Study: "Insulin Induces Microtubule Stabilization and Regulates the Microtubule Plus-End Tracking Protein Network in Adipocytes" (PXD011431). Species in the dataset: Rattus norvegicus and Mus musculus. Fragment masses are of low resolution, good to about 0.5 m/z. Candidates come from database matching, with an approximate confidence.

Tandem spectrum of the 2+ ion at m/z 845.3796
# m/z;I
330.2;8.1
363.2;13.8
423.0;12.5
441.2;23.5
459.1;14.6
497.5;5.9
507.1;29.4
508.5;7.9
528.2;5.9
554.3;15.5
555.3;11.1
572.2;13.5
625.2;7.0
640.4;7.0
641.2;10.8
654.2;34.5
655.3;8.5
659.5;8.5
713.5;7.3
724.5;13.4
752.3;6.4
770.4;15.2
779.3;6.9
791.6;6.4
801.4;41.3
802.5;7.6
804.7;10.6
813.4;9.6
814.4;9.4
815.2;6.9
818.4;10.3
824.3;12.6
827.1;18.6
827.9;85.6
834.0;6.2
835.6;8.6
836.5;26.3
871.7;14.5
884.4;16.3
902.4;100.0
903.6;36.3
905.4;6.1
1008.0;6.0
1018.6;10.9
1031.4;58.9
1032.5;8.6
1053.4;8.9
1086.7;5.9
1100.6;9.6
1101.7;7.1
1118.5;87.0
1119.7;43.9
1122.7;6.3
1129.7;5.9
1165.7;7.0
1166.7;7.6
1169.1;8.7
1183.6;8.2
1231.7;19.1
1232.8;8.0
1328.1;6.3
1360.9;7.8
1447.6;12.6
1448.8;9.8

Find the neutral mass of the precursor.
The neutral mass is 1688.745 Da, from (m/z − 1.00728) × 2.

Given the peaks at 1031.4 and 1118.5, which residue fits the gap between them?
Here the gap is 87.1, a match for serine (S) with its residue mass of 87.0.

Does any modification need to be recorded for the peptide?
Yes, it bears oxidation on M10.

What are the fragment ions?
- b3, 330.2
- y3, 363.2
- b4-H2O, 441.2
- b4, 459.1
- y5, 507.1
- b5-H2O, 554.3
- b5, 572.2
- b6-H2O, 641.2
- y6, 654.2
- y6 iso1, 655.3
- y13++, 724.5
- y7, 801.4
- y7 iso1, 802.5
- precursor-H2O++, 836.5
- y8-H2O, 884.4
- y8, 902.4
- y9, 1031.4
- y9 iso1, 1032.5
- y10, 1118.5
- b10, 1183.6
- y13, 1447.6

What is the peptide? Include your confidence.
EISELSETFM(ox)SGSEK (99%)

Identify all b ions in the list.
b3, b4, b5 and b10.

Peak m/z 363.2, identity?
You are looking at y3 at m/z 363.2, which corresponds to the last 3 residues (SEK), charge 1+.

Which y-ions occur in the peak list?
y3, y5, y6, y7, y8, y9, y10 and y13.